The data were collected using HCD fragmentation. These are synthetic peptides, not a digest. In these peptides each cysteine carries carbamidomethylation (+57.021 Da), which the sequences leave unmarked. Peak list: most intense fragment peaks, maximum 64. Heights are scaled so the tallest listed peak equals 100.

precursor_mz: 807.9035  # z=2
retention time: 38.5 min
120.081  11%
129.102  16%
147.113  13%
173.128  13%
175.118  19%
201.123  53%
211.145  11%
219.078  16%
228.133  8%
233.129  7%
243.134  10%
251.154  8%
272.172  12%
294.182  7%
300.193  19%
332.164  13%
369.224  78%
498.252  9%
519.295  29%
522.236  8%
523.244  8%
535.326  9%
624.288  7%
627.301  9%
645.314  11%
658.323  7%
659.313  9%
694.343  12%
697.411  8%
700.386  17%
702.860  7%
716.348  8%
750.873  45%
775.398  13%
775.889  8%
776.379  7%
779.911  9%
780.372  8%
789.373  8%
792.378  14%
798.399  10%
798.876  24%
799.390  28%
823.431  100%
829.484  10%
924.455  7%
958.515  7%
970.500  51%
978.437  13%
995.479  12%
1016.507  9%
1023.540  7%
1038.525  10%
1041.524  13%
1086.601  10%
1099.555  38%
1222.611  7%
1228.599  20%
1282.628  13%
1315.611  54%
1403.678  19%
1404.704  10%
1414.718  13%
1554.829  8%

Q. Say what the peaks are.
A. 120.081: imm. F | 173.128: a2 | 175.118: y1 | 201.123: b2 | 272.172: y2 | 294.182: int(VPP) | 300.193: b3 | 369.224: y3 | 498.252: b5-H2O | 627.301: b6-H2O | 645.314: b6 | 658.323: y11++ | 792.378: b7 | 799.390: prec-NH3++ | 823.431: y7 | 970.500: y8 | 1099.555: y9 | 1228.599: y10 | 1315.611: y11

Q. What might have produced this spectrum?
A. {"SLVSEEFPEEVPPR": "99%"}

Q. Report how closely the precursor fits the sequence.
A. The expected m/z is 807.9041, making the error -0.8 ppm.

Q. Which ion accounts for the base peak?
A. m/z 823.431 = y7; the last 7 residues (PEEVPPR), charge 1+.

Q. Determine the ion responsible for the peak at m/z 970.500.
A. Peak at m/z 970.500, assigned y8: the last 8 residues (FPEEVPPR), charge 1+.

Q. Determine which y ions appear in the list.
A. y1, y2, y3, y7, y8, y9, y10 and y11.